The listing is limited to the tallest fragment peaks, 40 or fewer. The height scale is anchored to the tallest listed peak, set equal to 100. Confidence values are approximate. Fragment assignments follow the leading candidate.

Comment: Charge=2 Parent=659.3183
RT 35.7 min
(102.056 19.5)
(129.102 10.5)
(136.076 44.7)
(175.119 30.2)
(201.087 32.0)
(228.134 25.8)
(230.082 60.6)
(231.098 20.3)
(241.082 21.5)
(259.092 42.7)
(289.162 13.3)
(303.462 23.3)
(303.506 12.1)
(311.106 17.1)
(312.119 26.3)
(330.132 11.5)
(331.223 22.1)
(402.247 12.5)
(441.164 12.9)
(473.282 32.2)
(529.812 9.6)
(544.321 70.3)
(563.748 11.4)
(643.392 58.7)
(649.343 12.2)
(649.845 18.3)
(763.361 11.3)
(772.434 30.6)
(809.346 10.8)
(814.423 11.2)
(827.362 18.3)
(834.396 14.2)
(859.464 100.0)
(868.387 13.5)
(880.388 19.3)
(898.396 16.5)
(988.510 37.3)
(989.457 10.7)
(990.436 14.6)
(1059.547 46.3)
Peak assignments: y1 +R at 175.119; y2 +N at 289.162; y3 +L at 402.247; y4 +A at 473.282; y5 +A at 544.321; y6 +V at 643.392; y7 +E at 772.434; y8 +S at 859.464; y9 +E at 988.510; y10 +A at 1059.547; b2 +EE at 259.092; b3 +A at 330.132; b2-H2O at 241.082; b3-H2O at 312.119; b4-H2O at 441.164; a1 at 102.056; a2 at 231.098; int. EA at 201.087; int. LN at 228.134
Shortlist: {"EEAESEVAALNR": "99%"}
Modifications: none
Formula: C53H88N16O23
Theoretical neutral mass: 1316.6208 Da
Intensity explained: 63%
Cleavages seen: 10 of 11
Measured neutral mass: 1316.622 Da

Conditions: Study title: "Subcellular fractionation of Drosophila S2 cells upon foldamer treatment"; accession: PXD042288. The origin of the sample is Drosophila melanogaster. The sample: material: cultured cells; medium: Schneider's Drosophila medium; time: 48 h. Digestion enzyme: trypsin. MS/MS on Q Exactive HF, fragmentation by HCD.